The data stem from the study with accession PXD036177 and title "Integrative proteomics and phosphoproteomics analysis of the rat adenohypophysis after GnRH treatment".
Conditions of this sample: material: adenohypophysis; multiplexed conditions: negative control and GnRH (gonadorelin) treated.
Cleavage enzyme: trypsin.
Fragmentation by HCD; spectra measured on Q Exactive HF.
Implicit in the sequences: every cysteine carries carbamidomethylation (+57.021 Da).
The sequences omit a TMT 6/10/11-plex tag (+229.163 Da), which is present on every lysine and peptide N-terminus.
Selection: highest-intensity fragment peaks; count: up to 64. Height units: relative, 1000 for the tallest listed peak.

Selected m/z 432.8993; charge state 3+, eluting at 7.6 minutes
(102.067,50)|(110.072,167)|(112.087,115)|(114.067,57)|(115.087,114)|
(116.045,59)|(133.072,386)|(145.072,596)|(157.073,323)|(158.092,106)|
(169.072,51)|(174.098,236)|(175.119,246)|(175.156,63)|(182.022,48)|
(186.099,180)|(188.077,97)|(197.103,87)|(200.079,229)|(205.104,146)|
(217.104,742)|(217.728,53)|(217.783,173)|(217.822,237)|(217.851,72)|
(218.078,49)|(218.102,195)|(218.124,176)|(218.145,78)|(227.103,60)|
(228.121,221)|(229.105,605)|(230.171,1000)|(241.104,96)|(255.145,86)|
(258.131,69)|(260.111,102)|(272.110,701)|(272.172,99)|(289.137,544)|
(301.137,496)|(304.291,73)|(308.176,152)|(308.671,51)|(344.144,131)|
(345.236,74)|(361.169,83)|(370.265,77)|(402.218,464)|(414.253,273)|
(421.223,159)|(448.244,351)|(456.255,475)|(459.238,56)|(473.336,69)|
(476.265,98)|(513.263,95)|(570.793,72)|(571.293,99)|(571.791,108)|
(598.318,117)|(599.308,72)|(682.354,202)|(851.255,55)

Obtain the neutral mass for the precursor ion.
From (m/z − 1.00728) × 3 we get 1295.676 Da.

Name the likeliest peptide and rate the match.
GDGRPEPSPR [98%]

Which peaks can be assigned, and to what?
- y(1) +R, 175.119
- y(2) +P, 272.172
- y(4) +PS, 456.255
- y(6) +PE, 682.354
- y(8)++ +GR, 448.244
- b(2) +GD, 402.218
- b(3) +G, 459.238
- b(4)++ +R, 308.176
- b(6)++ +PE, 421.223
- b(8)++ +PS, 513.263
- y(1)-NH3, 158.092
- y(2)-NH3, 255.145
- b(4)-NH3, 598.318
- imm. R-NH3, 112.087
- tag ion, 230.171